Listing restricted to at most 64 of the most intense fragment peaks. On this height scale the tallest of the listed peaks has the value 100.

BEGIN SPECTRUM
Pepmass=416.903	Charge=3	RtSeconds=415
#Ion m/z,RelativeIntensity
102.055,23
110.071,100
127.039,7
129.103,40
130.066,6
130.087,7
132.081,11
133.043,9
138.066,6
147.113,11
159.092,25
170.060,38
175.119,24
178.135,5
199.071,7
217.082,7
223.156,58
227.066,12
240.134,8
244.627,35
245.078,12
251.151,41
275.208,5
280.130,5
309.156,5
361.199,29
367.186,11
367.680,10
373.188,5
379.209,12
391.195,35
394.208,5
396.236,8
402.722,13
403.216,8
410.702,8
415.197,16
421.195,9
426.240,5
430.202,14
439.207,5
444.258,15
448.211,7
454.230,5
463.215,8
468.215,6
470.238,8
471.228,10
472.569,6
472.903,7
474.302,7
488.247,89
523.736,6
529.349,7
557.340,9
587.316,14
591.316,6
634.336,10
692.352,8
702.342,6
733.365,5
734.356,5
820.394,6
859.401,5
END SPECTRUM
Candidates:
* SRLSITKDNSK | medium, 80%
* SRISITKDNSK | very low, 10%
Peak annotations (first sequence): 147.113 is y1, 463.215 is y4, 591.316 is y5, 692.352 is y6, 444.258 is b4, 557.340 is b5, 129.103 is y1-H2O, 130.087 is y1-NH3, 426.240 is b4-H2O, 529.349 is a5
Probably co-isolated: EDVPSER, charge 2, m/z 416.20; its peaks: 175.119 is y1, 245.078 is b2, 391.195 is y3, 488.247 is y4, 587.316 is y5, 702.342 is y6

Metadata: The proteins underwent trypsin digestion. The instrument in this experiment was Orbitrap Exploris 480.